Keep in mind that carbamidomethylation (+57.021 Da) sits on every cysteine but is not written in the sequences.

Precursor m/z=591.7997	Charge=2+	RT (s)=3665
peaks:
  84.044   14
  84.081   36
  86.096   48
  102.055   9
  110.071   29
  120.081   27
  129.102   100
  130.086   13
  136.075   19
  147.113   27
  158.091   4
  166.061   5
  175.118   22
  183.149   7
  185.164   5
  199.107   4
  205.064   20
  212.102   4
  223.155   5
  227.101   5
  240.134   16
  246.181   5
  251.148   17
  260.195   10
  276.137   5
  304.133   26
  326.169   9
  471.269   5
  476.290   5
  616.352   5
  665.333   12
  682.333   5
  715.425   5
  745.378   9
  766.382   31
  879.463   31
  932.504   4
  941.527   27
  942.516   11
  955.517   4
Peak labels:
| m/z | ion |
|---|---|
| 86.096 | L/I immonium |
| 120.081 | F immonium |
| 158.091 | y1-NH3 |
| 175.118 | y1 |
| 205.064 | b2 |
| 240.134 | b3-CH4SO |
| 276.137 | a3 |
| 304.133 | b3 |
| 665.333 | y7 |
| 766.382 | y8 |
| 879.463 | y9 |
ID: M[Oxidation]GVITGFGAGTR - fairly confident, 90%
Molecular formula: C50H83N15O16S; Matched intensity: 38%; Source protein: Ethylmalonyl-CoA decarboxylase (MEDL_9186, A0A8S3QHA6); Residues: 56-67; Protein's organism: Mytilus edulis; Observed mass: 1181.585 Da

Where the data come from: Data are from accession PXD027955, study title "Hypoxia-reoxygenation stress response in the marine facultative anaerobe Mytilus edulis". Sampled organism(s): Mytilus edulis. Experimental condition: material: digestive gland mitochondria; extract: phosphoprotein enrichment; treatment: normoxic control. Proteolysis: trypsin. The experiment used Q Exactive as its mass spectrometer.